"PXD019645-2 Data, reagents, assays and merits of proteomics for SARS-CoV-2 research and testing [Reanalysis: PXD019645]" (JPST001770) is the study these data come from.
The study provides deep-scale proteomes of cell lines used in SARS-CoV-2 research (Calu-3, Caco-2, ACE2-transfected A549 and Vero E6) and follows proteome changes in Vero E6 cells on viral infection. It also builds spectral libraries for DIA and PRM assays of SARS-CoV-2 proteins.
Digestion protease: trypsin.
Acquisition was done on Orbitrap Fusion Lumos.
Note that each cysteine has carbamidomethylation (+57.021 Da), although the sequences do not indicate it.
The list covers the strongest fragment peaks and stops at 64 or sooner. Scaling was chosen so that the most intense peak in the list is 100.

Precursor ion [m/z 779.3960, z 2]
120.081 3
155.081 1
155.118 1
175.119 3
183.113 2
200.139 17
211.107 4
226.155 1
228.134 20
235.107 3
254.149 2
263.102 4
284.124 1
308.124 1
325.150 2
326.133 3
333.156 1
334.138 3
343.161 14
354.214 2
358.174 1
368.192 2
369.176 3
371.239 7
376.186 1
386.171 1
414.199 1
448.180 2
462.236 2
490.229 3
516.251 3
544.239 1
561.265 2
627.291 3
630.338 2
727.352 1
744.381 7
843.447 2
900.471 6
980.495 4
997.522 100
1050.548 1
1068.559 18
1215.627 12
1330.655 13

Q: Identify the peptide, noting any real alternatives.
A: NLDFAPGVNMQPVR
Confidence: very strong, 99%

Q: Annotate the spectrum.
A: {"y9": 997.522, "b2": 228.134, "y10": 1068.559, "a2": 200.139, "b3": 343.161, "y12": 1330.655, "y11": 1215.627, "y6": 744.381, "y3": 371.239, "y8": 900.471, "y9-NH3": 980.495, "int(DF)": 263.102, "b2-NH3": 211.107, "int(PGVNMQ)": 627.291, "immonium F": 120.081, "int(DF-CO)": 235.107, "b4": 490.229, "b3-NH3": 326.133, "int(DFA)": 334.138, "y1": 175.119, "y5": 630.338, "b5": 561.265, "y7": 843.447, "int(PGV)": 254.149, "y3-NH3": 354.214, "b3-H2O": 325.150, "a4": 462.236, "int(PGVN)": 368.192, "y6-NH3": 727.352, "int(PG)": 155.081, "b5-NH3": 544.239, "int(LDF)": 376.186}

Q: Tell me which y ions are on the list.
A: y1, y3, y5, y6, y7, y8, y9, y10, y11 and y12.

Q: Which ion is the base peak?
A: The identity of the m/z 997.522 peak is y9: the last 9 residues (PGVNMQPVR), charge 1+.

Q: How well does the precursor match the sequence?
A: Against the calculated m/z of 779.3957, the error is +0.3 ppm.